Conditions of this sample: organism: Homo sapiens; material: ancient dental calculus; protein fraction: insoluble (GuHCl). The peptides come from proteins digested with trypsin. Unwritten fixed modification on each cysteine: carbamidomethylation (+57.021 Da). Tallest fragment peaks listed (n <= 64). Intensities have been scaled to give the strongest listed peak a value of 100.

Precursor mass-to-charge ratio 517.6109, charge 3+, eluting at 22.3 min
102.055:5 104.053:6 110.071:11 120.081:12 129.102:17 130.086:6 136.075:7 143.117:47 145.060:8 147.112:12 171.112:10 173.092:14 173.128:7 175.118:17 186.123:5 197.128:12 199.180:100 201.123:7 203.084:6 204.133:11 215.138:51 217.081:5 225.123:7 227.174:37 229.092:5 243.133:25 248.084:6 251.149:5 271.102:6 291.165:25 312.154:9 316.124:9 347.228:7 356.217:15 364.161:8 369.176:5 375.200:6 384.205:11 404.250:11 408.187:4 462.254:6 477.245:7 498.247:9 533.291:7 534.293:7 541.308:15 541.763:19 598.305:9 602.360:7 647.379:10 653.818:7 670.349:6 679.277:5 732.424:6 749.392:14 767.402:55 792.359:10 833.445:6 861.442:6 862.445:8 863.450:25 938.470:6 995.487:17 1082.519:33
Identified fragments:
199.180	a2
767.402	y7
215.138	internal IE-CO
227.174	b2
1082.519	y11
243.133	internal IE
291.165	y3
541.763	y11++
129.102	y1-H2O
995.487	y10
356.217	b3
541.308	y5
749.392	y7-H2O
147.112	y1
204.133	y2
110.071	immonium H
384.205	y7++
404.250	y4
498.247	y10++
316.124	internal SGGN
598.305	y12++
145.060	internal SG
364.161	internal PEH
477.245	internal PEHI
225.123	internal IE-H2O
173.128	internal LS-CO
201.123	internal LS
653.818	y13-H2O++
375.200	y7-H2O++
938.470	y9
670.349	y6
130.086	y1-NH3
229.092	internal GGN
186.123	y2-H2O
251.149	internal HI
102.055	immonium E
Best candidate: IIELSGGNPEHISGK
Probability correct: 99%
Modifications: none | Chemical formula: C67H111N19O23 | Measured neutral mass: 1549.811 Da | Order not fixed by the main ion series: G7-N8